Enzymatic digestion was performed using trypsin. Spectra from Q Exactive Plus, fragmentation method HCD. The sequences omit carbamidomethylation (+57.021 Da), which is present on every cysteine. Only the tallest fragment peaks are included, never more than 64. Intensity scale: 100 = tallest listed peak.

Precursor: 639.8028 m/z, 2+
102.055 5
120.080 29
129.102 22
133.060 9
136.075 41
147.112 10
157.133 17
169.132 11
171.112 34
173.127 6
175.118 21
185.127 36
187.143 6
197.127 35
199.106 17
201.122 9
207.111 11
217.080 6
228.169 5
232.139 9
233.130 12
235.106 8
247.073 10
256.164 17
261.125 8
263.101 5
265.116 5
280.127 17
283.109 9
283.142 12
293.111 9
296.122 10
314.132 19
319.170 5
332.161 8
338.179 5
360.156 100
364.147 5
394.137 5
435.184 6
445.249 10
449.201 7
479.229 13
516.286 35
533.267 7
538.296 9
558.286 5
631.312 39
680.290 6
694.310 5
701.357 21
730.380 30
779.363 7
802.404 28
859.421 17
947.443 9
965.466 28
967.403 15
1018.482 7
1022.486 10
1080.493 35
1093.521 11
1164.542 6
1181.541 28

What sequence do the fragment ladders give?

Precursor neutral mass is 1277.591 Da (m/z 639.8028, charge state 2+).

From the C-terminus, the y series, with water plus one proton (19.018) as its origin:
y1 175.118: +156.100 = R
y2 338.179: +163.061 = Y
y4 538.296: +200.117 = possibly L/I + S, or T + V
y5 701.357: +163.061 = Y
y6 802.404: +101.047 = T
y7 965.466: +163.062 = Y
y8 1080.493: +115.027 = D
y9 1181.541: +101.048 = T
MH+ - last y ion: 97.06 = P

b-ion series, N-terminus onward, starting at 1.007 (a proton):
b2 199.106: +198.099 = possibly P + T
b3 314.132: +115.026 = D

Combined: PTDYTY[200.117]YR. These steps give only the mass of each gap.

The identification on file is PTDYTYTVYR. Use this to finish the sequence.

Gap 200.117 -> TV (200.116)
Whole peptide: calculated 1277.593 Da, measured 1277.591.

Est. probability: 99%
Ions assigned:
- 136.075: imm(Y)
- 171.112: a2
- 175.118: y1
- 199.106: b2
- 296.122: b3-18
- 314.132: b3
- 338.179: y2
- 538.296: y4
- 701.357: y5
- 802.404: y6
- 965.466: y7
- 1080.493: y8
- 1181.541: y9